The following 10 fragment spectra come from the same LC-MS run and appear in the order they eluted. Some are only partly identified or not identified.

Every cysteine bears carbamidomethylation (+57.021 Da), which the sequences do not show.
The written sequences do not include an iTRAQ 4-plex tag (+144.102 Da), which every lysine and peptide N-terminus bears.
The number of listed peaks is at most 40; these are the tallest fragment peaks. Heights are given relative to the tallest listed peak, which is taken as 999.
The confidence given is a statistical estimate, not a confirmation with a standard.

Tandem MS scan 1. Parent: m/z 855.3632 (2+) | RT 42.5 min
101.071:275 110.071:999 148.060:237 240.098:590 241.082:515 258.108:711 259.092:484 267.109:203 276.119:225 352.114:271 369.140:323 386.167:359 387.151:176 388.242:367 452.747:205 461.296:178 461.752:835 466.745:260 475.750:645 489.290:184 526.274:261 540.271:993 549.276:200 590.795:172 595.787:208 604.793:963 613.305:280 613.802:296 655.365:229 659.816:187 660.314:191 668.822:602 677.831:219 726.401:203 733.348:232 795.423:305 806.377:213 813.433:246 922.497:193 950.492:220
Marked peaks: 148.060 y1 | 276.119 y2 | 388.242 b2 | 489.290 b3 | 258.108 y2-H2O | 259.092 y2-NH3 | 386.167 y3-H2O | 387.151 y3-NH3 | 655.365 b5-H3PO4 | 726.401 b6-H3PO4 | 813.433 b7-H3PO4 | 950.492 b8-H3PO4 | 475.750 b8-H3PO4++ | 540.271 b9-H3PO4++ | 604.793 b10-H3PO4++ | 668.822 b11-H3PO4++ | 461.296 a3 | 806.377 precursor-H3PO4++ | 267.109 internal HE | 101.071 imm Q | 110.071 imm H
Proposed peptide: SRTPS[Phospho]ASHEEQQE (confidence 0.75); or SRTPSAS[Phospho]HEEQQE (confidence 0.20)
The peaks do not settle the modification site.

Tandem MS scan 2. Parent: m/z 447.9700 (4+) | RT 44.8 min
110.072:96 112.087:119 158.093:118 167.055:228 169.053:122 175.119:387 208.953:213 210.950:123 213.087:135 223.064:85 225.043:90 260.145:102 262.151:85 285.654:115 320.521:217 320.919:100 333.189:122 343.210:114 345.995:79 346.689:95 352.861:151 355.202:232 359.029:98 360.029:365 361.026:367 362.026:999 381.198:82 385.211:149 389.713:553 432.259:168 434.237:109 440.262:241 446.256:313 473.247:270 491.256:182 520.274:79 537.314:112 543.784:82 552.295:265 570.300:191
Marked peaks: 175.119 y1 | 262.151 y2 | 333.189 y3 | 434.237 y4 | 491.256 y5 | 355.202 b4++ | 158.093 y1-NH3 | 473.247 y5-H2O | 570.300 y6-H2O | 285.654 y6-H2O++ | 346.689 b4-NH3++ | 389.713 b5-H3PO4++ | 446.256 b6-H3PO4++ | 552.295 b8-H3PO4++ | 213.087 internal PD | 110.072 imm H | 112.087 imm R-NH3
Proposed peptide: RRHDS[Phospho]LPDPGTASR (confidence 0.99)
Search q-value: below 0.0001

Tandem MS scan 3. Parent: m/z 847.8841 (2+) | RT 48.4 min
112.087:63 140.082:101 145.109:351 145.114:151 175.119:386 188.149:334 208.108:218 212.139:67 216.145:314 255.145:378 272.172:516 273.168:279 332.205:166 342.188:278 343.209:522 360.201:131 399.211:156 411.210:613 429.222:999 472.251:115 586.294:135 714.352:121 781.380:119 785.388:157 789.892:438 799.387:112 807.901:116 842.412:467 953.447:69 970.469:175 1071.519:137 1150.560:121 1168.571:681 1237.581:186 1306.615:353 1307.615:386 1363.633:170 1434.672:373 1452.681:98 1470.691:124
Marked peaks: 175.119 y1 | 272.172 y2 | 343.209 y3 | 472.251 y4 | 586.294 y5 | 714.352 y6 | 785.388 y7 | 842.412 y8 | 970.469 y9 | 1071.519 y10 | 1168.571 y11 | 216.145 b1 | 273.168 b2 | 360.201 b3 | 255.145 y2-NH3 | 953.447 y9-NH3 | 1150.560 y11-H2O | 1237.581 y12-H3PO4 | 342.188 b3-H2O | 429.222 b4-H3PO4 | 188.149 a1 | 332.205 a3 | 112.087 imm R-NH3 | 145.109 intact tag
Proposed peptide: AGSS[Phospho]PTQGAQNEAPR (confidence 0.98)
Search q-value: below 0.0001

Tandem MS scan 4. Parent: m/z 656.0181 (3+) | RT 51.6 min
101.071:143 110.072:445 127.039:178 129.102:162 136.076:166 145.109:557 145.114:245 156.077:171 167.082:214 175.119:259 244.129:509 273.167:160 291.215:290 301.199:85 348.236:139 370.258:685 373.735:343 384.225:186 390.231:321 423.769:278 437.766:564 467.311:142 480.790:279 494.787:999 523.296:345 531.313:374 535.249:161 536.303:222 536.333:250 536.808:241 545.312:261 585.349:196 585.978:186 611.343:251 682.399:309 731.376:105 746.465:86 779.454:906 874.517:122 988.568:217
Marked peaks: 244.129 y2 | 746.465 b4 | 373.735 b4++ | 874.517 b5 | 437.766 b5++ | 988.568 b6 | 494.787 b6++ | 545.312 b7++ | 585.349 y4-H3PO4 | 682.399 y5-H3PO4 | 779.454 y6-H3PO4 | 390.231 y6-H3PO4++ | 536.303 b7-H2O++ | 370.258 internal PK | 467.311 internal PPK | 101.071 imm Q | 145.109 intact tag | 536.808 b7-H2O++ isotope
Proposed peptide: LSKEQNTPPKS[Phospho]PQ (confidence 0.99)
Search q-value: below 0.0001

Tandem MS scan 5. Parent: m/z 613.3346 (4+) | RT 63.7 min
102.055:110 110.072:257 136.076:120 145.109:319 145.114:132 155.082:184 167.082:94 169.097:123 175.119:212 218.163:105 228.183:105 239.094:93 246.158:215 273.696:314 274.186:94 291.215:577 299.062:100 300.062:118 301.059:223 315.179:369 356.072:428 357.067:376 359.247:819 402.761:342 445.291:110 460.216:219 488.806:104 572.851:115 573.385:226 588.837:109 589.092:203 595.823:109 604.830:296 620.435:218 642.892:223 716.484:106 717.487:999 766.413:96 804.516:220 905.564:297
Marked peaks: 291.215 y1 | 620.435 y3 | 717.487 y4 | 359.247 y4++ | 804.516 y5 | 402.761 y5++ | 905.564 y6 | 488.806 y7++ | 572.851 y9++ | 246.158 b1 | 274.186 y1-NH3 | 273.696 y2-NH3++ | 315.179 b2-H3PO4 | 604.830 b11-H3PO4++ | 218.163 a1 | 588.837 precursor-H3PO4++++ | 155.082 internal GP | 169.097 internal PA | 145.109 intact tag | 589.092 precursor-H3PO4++++ isotope
Proposed peptide: TS[Phospho]PPRLGSQTGPAATSPGKK (confidence 0.85); or something else (confidence 0.15)
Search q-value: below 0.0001

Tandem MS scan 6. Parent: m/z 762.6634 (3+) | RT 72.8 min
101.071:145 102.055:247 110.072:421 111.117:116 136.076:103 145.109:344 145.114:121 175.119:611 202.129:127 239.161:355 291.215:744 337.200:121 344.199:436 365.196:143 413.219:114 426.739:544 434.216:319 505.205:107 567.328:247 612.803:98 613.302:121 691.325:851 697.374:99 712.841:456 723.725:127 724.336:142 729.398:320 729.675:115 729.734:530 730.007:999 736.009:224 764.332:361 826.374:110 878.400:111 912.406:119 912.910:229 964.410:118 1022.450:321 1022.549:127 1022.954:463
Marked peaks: 291.215 y1 | 567.328 y3 | 426.739 y5++ | 612.803 y8++ | 712.841 y10++ | 202.129 b1 | 365.196 b2 | 912.406 y14-H3PO4++ | 434.216 b3-H3PO4 | 764.332 b6-H3PO4 | 964.410 b8-H3PO4 | 337.200 a2 | 730.007 precursor-H3PO4+++ | 101.071 imm Q | 102.055 imm E | 136.076 imm Y | 145.109 intact tag | 613.302 y8++ isotope | 912.910 y14-H3PO4++ isotope
Proposed peptide: GYS[Phospho]SQDAEEQDREFEK (confidence 0.85); or GYSS[Phospho]QDAEEQDREFEK (confidence 0.15)
The peaks do not settle the modification site.
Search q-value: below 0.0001

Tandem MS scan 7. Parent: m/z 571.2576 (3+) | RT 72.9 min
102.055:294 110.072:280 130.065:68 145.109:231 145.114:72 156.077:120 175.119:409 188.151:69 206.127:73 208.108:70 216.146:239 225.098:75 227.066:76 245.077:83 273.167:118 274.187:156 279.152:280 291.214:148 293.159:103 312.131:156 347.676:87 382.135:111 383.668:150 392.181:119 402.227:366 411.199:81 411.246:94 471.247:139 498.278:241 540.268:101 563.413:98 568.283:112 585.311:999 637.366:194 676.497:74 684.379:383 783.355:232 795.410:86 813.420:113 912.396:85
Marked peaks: 175.119 y1 | 274.187 y2 | 411.246 y3 | 206.127 y3++ | 498.278 y4 | 585.311 y5 | 293.159 y5++ | 684.379 y6 | 813.420 y7 | 216.146 b1 | 402.227 b2 | 568.283 y5-NH3 | 795.410 y7-H2O | 471.247 b3-H3PO4 | 188.151 a1 | 225.098 internal SH | 227.066 internal DE-H2O | 245.077 internal DE | 312.131 internal SSH | 411.199 internal VSSH | 102.055 imm E | 110.072 imm H | 145.109 intact tag
Proposed peptide: AWS[Phospho]SQDEVSSHVR (confidence 0.75); or AWSS[Phospho]QDEVSSHVR (confidence 0.20)
The peaks do not settle the modification site.

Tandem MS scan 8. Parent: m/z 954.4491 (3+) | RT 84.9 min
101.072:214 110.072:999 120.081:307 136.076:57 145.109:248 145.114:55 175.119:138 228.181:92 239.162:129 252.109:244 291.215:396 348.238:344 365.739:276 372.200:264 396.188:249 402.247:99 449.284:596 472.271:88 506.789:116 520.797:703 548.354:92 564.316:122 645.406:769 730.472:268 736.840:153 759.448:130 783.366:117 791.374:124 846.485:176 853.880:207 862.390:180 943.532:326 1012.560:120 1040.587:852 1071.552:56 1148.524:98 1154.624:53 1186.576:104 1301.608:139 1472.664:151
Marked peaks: 291.215 y1 | 348.238 y2 | 449.284 y3 | 548.354 y4 | 645.406 y5 | 759.448 y6 | 846.485 y7 | 943.532 y8 | 472.271 y8++ | 1040.587 y9 | 520.797 y9++ | 1154.624 y10 | 1301.608 y23++ | 1071.552 b9-H3PO4 | 1186.576 b10-H3PO4 | 1472.664 b13-H3PO4 | 736.840 b13-H3PO4++ | 862.390 b15-H3PO4++ | 252.109 internal NH | 396.188 internal NPPS | 110.072 imm H | 145.109 intact tag
Proposed peptide: DGST[Phospho]RLSLDDDGNHNPPSNPVTGK (confidence 0.35); or DGS[Phospho]TRLSLDDDGNHNPPSNPVTGK (confidence 0.35); or DGSTRLS[Phospho]LDDDGNHNPPSNPVTGK (confidence 0.30)
The peaks do not settle the modification site.

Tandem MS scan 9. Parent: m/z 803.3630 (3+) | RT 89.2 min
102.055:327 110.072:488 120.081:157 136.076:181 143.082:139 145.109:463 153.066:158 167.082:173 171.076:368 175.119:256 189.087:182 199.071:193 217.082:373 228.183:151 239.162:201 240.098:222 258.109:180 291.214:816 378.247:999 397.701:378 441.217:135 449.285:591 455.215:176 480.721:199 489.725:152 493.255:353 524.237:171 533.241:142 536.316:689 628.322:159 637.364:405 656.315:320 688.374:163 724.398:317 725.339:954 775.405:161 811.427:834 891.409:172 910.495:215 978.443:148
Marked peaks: 291.214 y1 | 378.247 y2 | 449.285 y3 | 536.316 y4 | 637.364 y5 | 724.398 y6 | 811.427 y7 | 910.495 y8 | 493.255 b3 | 656.315 b4 | 397.701 y7-NH3++ | 725.339 b5-H3PO4 | 628.322 a4 | 171.076 internal ST-H2O | 189.087 internal ST | 199.071 internal SE-H2O | 217.082 internal SE | 102.055 imm E | 120.081 imm F | 136.076 imm Y | 145.109 intact tag
Proposed peptide: SFNYS[Phospho]PSSSTSEVSSTSASK (confidence 0.95)
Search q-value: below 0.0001

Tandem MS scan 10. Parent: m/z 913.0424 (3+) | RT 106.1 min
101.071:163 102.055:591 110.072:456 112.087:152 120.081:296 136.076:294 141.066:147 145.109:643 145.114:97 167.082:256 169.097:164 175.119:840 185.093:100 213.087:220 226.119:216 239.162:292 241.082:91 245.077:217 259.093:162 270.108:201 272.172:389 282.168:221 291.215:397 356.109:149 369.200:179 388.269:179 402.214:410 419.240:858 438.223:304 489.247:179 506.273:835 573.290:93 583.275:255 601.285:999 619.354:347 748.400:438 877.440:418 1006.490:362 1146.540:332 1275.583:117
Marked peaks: 175.119 y1 | 419.240 y3 | 506.273 y4 | 619.354 y5 | 748.400 y6 | 877.440 y7 | 1006.490 y8 | 282.168 b1 | 369.200 b2 | 402.214 y3-NH3 | 489.247 y4-NH3 | 1146.540 y10-CH4SO | 1275.583 y11-CH4SO | 438.223 b3-H3PO4 | 601.285 b4-H3PO4 | 167.082 internal SP-H2O | 169.097 internal PA | 185.093 internal SP | 226.119 internal PAG | 241.082 internal EE-H2O | 245.077 internal ED | 259.093 internal EE | 102.055 imm E | 110.072 imm H | 112.087 imm R-NH3 | 120.081 imm F | 136.076 imm Y | 145.109 intact tag
Proposed peptide: HSS[Phospho]YPAGTEEDEGM[Oxidation]EEELSPFR (confidence 0.85); or HSSYPAGT[Phospho]EEDEGM[Oxidation]EEELSPFR (confidence 0.10)
The peaks do not settle the modification site.
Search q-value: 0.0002

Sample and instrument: Organism: Mus musculus. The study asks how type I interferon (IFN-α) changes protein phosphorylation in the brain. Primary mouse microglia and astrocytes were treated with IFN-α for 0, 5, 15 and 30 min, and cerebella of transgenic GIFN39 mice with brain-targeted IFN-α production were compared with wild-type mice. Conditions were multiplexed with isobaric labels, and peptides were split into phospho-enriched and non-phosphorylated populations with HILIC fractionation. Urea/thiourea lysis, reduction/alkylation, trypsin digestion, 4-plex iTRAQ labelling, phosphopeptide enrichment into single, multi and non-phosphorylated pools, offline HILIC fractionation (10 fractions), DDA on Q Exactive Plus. The sample: material: primary astrocytes; extract: singly phosphorylated peptides; fraction: 2. The digesting enzyme was trypsin.